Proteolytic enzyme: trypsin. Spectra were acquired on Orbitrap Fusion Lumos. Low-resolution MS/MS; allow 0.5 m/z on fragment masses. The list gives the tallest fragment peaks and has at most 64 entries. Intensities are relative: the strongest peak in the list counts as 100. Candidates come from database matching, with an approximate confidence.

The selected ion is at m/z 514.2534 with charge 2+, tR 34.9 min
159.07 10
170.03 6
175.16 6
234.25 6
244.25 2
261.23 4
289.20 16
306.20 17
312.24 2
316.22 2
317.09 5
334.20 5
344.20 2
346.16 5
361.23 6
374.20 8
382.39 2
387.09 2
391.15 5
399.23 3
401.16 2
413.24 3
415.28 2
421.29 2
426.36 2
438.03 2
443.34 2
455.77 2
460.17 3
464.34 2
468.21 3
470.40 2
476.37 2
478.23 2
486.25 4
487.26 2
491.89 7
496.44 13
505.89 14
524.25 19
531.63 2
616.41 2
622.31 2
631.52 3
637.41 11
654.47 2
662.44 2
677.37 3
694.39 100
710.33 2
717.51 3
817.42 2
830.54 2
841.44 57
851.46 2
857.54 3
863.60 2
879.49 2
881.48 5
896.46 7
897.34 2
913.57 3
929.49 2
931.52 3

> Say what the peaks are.
mz,ion
694.39,y6
841.44,y7
524.25,y4
306.20,a2
637.41,y5
361.23,y3
175.16,y1
334.20,b2
391.15,b3
486.25,b4-H2O
677.37,y6-NH3
344.20,y3-NH3
316.22,b2-H2O
421.29,y7^2

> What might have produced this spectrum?
WFGLYADR
Assignment confidence: confident, 99%